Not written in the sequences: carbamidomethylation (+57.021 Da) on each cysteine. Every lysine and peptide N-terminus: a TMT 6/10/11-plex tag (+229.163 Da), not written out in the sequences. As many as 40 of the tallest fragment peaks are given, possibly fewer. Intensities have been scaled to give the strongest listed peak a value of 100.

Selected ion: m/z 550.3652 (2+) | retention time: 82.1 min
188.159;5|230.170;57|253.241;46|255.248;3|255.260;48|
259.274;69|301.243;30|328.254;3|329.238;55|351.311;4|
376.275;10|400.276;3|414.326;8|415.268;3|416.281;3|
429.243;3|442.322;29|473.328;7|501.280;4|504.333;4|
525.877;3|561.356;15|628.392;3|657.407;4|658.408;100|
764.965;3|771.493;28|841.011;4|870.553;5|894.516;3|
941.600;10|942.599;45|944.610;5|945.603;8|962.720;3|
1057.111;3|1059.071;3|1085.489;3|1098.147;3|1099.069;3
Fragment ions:
376.275 → y1 +K
504.333 → y3 +GA
561.356 → y4 +G
658.408 → y5 +P
771.493 → y6 +L
329.238 → b1 +V
442.322 → b2 +L
301.243 → a1
414.326 → a2
230.170 → intact tag
Match: VLPGGAK - highly likely, 95%
Modified residues: only the fixed ones
Chemical formula: C45[13C]8H92N10[15N]2O12
Calculated monoisotopic mass: 1098.7167 Da
Precursor error: -0.8 ppm
Intensity explained: 52%
Observed mass: 1098.716 Da

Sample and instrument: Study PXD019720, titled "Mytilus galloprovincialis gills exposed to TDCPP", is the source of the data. The sample originates from Mytilus galloprovincialis. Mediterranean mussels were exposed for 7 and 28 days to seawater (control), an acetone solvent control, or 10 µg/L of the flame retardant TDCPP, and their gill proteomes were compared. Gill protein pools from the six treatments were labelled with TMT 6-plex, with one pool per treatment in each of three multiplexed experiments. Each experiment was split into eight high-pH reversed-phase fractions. Gill proteins extracted in urea/thiourea/CHAPS, pooled (4 gills), acetone-precipitated, reduced, alkylated, trypsin-digested, TMT6plex-labelled, high-pH reversed-phase fractionated (8 fractions); nanoLC-MS/MS on an LTQ Orbitrap Elite. Conditions of this sample: run type: fraction series; material: gills; mixed conditions: control, solvent control (acetone) and TDCPP 10 µg/L at 7 and 28 days; extract: high pH reversed-phase peptide fraction; fraction: fraction 7. The digestion used trypsin. The mass spectrometer was LTQ Orbitrap Elite.